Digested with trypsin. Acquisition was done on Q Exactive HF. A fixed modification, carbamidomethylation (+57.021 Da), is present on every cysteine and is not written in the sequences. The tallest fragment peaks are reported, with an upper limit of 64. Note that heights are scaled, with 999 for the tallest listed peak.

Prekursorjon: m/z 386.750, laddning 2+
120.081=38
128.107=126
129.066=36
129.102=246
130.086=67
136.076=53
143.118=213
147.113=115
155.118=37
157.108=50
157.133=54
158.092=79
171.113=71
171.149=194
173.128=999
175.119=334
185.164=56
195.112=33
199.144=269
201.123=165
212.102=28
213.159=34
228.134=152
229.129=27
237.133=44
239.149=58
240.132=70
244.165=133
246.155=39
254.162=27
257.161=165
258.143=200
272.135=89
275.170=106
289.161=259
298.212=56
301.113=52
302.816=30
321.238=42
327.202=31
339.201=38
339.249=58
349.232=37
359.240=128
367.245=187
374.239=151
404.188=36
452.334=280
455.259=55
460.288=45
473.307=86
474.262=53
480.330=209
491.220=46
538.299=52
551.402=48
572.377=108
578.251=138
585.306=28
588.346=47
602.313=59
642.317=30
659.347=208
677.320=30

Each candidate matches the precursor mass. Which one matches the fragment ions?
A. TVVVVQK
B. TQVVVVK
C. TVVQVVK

Candidate A, TVVVVQK. The b and y ions that match come to 6 for A, 1 for B and 4 for C.

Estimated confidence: 0.99
Fragment ions: 129.10 is y1-H2O; 130.09 is y1-NH3; 147.11 is y1; 173.13 is a2; 201.12 is b2; 257.16 is y2-H2O; 258.14 is y2-NH3; 275.17 is y2; 298.21 is internal VVV; 327.20 is internal VVQ; 374.24 is y3; 473.31 is y4; 572.38 is y5
Apparently also in the isolation window: RPILVSSDNR (3+), giving 175.12 is y1; 254.16 is b2; 289.16 is y2; 367.25 is b3; 404.19 is y3; 480.33 is b4; 491.22 is y4; 578.25 is y5; 677.32 is y6